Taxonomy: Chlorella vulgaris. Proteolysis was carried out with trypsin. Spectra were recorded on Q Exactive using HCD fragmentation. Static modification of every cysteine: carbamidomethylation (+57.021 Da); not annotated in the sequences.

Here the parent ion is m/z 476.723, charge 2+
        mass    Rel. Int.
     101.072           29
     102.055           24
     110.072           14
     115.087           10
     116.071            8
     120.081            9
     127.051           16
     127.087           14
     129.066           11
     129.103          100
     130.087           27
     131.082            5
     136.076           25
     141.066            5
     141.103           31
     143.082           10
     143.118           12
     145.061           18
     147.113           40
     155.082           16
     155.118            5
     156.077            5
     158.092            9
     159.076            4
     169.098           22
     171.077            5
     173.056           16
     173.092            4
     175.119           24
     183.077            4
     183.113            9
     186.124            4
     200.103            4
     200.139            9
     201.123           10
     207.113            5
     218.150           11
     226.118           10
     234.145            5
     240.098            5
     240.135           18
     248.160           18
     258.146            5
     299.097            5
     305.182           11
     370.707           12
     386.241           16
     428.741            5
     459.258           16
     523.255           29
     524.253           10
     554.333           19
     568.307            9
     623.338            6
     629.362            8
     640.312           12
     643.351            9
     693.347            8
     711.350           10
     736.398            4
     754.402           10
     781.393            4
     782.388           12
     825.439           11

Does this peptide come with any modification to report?
Yes. The peptide carries the following: oxidation on M7.

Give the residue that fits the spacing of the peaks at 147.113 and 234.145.
Spacing 87.032 -> serine (S), residue mass 87.032.

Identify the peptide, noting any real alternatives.
GDSGIAM(+15.99)ASK (confidence 0.99)

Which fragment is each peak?
147.113 [y1], 234.145 [y2], 305.182 [y3], 523.255 [y5], 173.056 [b2], 129.103 [y1-H2O], 130.087 [y1-NH3], 459.258 [y5-CH4SO], 629.362 [y7-CH4SO], 299.097 [b4-H2O], 145.061 [a2]

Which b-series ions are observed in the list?
b2.

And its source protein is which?
HP domain-containing protein (D9Q98_003221, A0A9D4TTJ5), residues 444 to 453.

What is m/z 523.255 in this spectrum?
m/z 523.255 corresponds to y5, i.e. the last 5 residues (AMASK), charge 1+.

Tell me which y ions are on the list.
y1, y2, y3 and y5.